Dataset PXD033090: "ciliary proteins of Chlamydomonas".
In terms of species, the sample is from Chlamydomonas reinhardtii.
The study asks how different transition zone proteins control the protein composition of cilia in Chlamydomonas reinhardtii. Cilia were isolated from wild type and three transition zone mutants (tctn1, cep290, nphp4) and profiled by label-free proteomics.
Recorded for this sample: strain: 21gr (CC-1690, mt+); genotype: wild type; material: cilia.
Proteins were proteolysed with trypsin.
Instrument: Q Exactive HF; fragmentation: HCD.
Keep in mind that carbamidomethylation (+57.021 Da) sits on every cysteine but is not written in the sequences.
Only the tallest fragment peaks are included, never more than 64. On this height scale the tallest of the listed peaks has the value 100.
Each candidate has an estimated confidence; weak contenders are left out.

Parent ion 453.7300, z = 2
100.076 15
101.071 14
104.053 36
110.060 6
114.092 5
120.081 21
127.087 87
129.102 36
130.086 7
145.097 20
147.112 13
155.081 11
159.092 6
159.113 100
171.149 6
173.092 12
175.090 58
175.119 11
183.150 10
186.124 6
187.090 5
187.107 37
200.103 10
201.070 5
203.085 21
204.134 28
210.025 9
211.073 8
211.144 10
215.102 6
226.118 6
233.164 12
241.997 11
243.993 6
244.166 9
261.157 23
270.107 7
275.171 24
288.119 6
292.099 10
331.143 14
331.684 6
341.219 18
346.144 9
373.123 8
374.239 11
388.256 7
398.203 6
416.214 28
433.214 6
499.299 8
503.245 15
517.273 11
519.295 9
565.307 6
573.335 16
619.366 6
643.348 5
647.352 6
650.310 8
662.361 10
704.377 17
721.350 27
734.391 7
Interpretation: AMMAQLNK (confident, 99%)
Elemental formula: C37H67N11O11S2 | Calculated mass: 905.4463 Da | Mass error: -0.9 ppm | Explained intensity: 27% | Bond coverage: 5 of 7 | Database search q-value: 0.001 | From protein: Intraflagellar transport protein 172 (IFT172, Q5DM57) | Position in protein: 690-697 | Protein's organism: Chlamydomonas reinhardtii | Observed mass: 905.445 Da | Order not shown by the fragments: A1-M2, A4-Q5
Fragment matches:
y1: 147.112
y2: 261.157
y3: 374.239
y5: 573.335
y6: 704.377
b2: 203.085
y1-H2O: 129.102
y1-NH3: 130.086
a2: 175.090
MAQ internal: 331.143
imm Q: 101.071
imm M: 104.053
Looks chimeric with: ATDVMIAGK, 2+, precursor 453.24. Ions: b2 173.092, y2 204.134, y3 275.171, b3 288.119, y4 388.256, y5 519.295